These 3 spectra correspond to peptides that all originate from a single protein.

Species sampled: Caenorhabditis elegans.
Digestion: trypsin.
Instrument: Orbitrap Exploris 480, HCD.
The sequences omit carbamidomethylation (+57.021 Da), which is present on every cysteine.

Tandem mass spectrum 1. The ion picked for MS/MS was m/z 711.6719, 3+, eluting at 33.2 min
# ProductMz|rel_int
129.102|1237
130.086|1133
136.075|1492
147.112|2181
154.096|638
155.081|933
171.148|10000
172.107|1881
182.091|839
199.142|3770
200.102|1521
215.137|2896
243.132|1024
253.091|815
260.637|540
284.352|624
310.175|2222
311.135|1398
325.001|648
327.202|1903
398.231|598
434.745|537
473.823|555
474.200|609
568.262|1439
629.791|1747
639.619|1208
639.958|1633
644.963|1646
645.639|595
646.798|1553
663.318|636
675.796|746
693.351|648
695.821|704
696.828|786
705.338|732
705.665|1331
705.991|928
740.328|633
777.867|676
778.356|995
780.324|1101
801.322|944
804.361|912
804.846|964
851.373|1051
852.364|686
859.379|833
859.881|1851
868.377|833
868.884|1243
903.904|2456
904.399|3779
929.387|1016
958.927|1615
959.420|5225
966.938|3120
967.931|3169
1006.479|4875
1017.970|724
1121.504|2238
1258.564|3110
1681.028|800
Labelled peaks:
- y(1)-18, 129.102
- y(1)-17, 130.086
- imm. Y, 136.075
- y(1), 147.112
- a(2), 171.148
- QA-28 internal, 172.107
- b(2), 199.142
- QA internal, 200.102
- HD internal, 253.091
- y(2), 310.175
- b(3), 327.202
- y(4), 568.262
- y(10)(2+), 629.791
- prec-18(3+), 705.665
- prec-17(3+), 705.991
- y(6)-17, 778.356
- y(12)(2+), 804.361
- y(13)-18(2+), 859.379
- y(13)-17(2+), 859.881
- y(13)(2+), 868.377
- y(13)(2+) 13C, 868.884
- y(14)(2+), 903.904
- y(14)(2+) 13C, 904.399
- y(15)-18(2+), 958.927
- y(15)-17(2+), 959.420
- y(15)(2+), 967.931
- y(8), 1006.479
- y(9), 1121.504
- y(10), 1258.564
Top hit: VVQAQYWHDPNQVEEYK
How sure: very strong

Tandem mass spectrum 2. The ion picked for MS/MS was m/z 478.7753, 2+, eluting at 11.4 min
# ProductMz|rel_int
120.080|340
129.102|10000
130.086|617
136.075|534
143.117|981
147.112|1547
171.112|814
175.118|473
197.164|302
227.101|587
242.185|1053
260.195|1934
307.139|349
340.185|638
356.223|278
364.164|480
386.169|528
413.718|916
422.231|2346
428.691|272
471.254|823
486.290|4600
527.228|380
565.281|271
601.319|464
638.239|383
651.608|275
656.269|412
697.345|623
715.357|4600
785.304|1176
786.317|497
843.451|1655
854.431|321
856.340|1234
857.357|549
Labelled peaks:
- y(1)-18, 129.102
- y(1)-17, 130.086
- y(1), 147.112
- PE internal, 227.101
- b(2), 242.185
- y(2), 260.195
- PEL internal, 340.185
- b(3), 356.223
- y(7)-17(2+), 413.718
- y(7)(2+), 422.231
- b(4), 471.254
- y(4), 486.290
- y(5), 601.319
- b(6), 697.345
- y(6), 715.357
- y(7), 843.451
Top hit: IKNDPELK
How sure: very strong

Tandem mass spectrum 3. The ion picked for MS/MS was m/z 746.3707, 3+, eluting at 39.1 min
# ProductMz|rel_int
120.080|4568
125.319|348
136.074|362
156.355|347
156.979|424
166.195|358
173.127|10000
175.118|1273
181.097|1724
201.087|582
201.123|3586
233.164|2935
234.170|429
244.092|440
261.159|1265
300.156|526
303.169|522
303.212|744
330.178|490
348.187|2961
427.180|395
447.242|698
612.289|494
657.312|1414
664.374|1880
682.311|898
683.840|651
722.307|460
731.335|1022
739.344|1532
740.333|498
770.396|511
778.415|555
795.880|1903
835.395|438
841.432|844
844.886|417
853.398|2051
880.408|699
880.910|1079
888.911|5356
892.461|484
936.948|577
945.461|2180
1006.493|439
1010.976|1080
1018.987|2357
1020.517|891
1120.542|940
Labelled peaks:
- imm. F, 120.080
- imm. Y, 136.074
- a(2), 173.127
- y(1), 175.118
- b(2), 201.123
- IF-28 internal, 233.164
- NE internal, 244.092
- IF internal, 261.159
- y(2), 303.212
- b(3)-18, 330.178
- b(3), 348.187
- y(5), 664.374
- y(11)(2+), 682.311
- y(12)(2+), 739.344
- y(6), 778.415
- y(13)(2+), 795.880
- y(14)-17(2+), 844.886
- y(14)(2+), 853.398
- y(15)-17(2+), 880.408
- y(15)-17(2+) 13C, 880.910
- y(15)(2+), 888.911
- y(7), 892.461
- y(16)-17(2+), 936.948
- y(16)(2+), 945.461
- y(8), 1006.493
- y(17)(2+), 1018.987
- y(9), 1120.542
Top hit: SIFLADINNENNNNPTYKR
How sure: very strong

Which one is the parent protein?
Palmitoyl-protein thioesterase 1 (ppt-1, Q20390).

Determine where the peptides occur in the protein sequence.
IKNDPELK (91-98), VVQAQYWHDPNQVEEYK (171-187), SIFLADINNENNNNPTYKR (190-208).

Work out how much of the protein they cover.
44 of 298 residues, which is 15%.